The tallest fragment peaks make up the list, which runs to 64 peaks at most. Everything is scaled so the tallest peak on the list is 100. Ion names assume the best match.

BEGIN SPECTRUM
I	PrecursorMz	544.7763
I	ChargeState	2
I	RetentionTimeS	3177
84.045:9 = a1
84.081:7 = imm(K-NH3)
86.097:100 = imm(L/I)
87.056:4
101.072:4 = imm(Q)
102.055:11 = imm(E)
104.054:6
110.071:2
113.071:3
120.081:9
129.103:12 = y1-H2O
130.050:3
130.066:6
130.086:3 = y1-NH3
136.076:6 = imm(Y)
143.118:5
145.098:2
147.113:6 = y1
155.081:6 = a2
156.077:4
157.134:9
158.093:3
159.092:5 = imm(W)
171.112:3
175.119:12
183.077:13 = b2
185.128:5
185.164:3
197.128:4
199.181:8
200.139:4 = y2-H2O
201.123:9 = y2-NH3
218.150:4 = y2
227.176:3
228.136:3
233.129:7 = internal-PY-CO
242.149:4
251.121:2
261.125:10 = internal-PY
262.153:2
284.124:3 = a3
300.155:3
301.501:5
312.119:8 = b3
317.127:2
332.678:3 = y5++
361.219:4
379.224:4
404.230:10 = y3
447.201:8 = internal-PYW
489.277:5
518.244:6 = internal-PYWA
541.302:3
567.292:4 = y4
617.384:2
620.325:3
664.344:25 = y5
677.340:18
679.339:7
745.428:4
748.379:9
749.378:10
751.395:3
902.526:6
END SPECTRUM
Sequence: (pyro)-QAELPYWAK
Confidence: firm
Modified residues: cyclisation to pyroglutamate on the N-terminus
Elemental formula: C53H73N11O14
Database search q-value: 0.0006
Order not shown by the fragments: Q1-A2
Looks chimeric with: ILGEAGLNIAGMQVSR (3+), giving 175.119: y1, 227.176: b2, 262.153: y2, 361.219: y3, 489.277: y4, 541.302: b6, 677.340: y6, 748.379: y7

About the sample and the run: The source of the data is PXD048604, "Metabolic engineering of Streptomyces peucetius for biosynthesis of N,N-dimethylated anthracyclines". Species of origin: Streptomyces peucetius subsp. caesius. Digestion enzyme: trypsin. Instrument: Q Exactive HF, HCD.